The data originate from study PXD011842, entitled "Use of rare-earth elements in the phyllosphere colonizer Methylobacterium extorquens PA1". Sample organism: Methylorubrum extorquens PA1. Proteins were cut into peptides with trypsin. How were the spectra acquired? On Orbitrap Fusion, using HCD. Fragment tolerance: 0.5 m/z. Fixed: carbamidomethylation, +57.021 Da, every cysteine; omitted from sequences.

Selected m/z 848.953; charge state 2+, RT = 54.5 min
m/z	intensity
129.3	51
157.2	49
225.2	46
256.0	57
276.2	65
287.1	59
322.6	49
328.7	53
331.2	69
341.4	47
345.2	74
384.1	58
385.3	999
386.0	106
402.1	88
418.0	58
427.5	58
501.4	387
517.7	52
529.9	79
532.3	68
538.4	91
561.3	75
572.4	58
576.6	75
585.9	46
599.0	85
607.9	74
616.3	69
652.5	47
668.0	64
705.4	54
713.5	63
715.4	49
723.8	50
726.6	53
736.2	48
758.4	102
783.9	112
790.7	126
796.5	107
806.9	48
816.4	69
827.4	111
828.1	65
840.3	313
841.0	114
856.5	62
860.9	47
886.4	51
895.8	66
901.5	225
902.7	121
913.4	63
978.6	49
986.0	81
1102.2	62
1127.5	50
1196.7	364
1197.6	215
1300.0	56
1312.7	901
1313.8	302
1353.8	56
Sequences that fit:
1. RLDPQADVSVDVGLGR	confident
Chemical formula: C71H121N23O25
Calculated monoisotopic mass: 1695.8904 Da
Explained intensity: 56%
Bond coverage: 7 of 15
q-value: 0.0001
Explained peaks: y3+ at 345.2, y4+ at 402.1, y5+ at 501.4, y6+ at 616.3, y7+ at 715.4, y9+ at 901.5, y13+ at 1312.7, b3+ at 385.3, b7+ at 796.5, b11+ at 1196.7, b11++ at 599.0, y1-H2O+ at 157.2, a1+ at 129.3, precursor-H2O++ at 840.3, y9+ M+1 at 902.7, y13+ M+1 at 1313.8